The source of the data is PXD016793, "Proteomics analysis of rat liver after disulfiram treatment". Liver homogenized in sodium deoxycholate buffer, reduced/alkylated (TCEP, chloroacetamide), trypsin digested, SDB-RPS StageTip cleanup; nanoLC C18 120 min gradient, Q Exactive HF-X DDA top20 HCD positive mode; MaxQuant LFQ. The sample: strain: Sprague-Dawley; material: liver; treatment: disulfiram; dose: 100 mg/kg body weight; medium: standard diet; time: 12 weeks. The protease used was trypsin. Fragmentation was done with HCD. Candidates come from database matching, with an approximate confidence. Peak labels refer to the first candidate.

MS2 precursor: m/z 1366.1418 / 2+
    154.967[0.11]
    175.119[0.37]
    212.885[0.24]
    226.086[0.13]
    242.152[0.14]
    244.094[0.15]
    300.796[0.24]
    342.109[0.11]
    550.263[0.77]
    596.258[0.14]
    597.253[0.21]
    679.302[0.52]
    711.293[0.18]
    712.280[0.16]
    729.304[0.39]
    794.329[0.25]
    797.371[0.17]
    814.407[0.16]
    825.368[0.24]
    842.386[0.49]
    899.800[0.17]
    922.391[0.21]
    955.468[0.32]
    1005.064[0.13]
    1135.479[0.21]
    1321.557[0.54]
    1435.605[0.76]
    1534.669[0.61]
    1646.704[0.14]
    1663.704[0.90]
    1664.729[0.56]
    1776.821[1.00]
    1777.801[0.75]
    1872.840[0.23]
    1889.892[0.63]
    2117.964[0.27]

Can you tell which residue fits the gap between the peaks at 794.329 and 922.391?
That is a gap of 128.062, so it matches glutamine (Q) (residue mass 128.059).

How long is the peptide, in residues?
24 residues long.

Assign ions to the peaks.
175.12 [y(1)]; 242.15 [b(3)]; 244.09 [int EN]; 550.26 [y(4)]; 596.26 [b(6)-18]; 597.25 [b(6)-17]; 679.30 [y(5)]; 711.29 [b(7)-18]; 712.28 [b(7)-17]; 729.30 [b(7)]; 794.33 [y(6)]; 825.37 [b(8)-17]; 842.39 [b(8)]; 922.39 [y(7)]; 955.47 [b(9)]; 1135.48 [y(9)]; 1321.56 [y(11)]; 1435.61 [y(12)]; 1534.67 [y(13)]; 1646.70 [y(14)-17]; 1663.70 [y(14)]; 1776.82 [y(15)]; 1872.84 [y(16)-17]; 1889.89 [y(16)]; 2117.96 [y(18)]

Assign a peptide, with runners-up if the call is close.
1. AGLENEDIIIEVNGENVQDEPYDR (99%)

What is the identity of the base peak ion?
The peak at m/z 1776.821 belongs to y(15), i.e. the last 15 residues (IEVNGENVQDEPYDR), charge 1+.

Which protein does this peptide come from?
Na(+)/H(+) exchange regulatory cofactor NHE-RF3 (Pdzk1, Q9JJ40), residues 415 to 438.

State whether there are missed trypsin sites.
None were missed.

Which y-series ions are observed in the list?
y1, y4, y5, y6, y7, y9, y11, y12, y13, y14, y15, y16 and y18.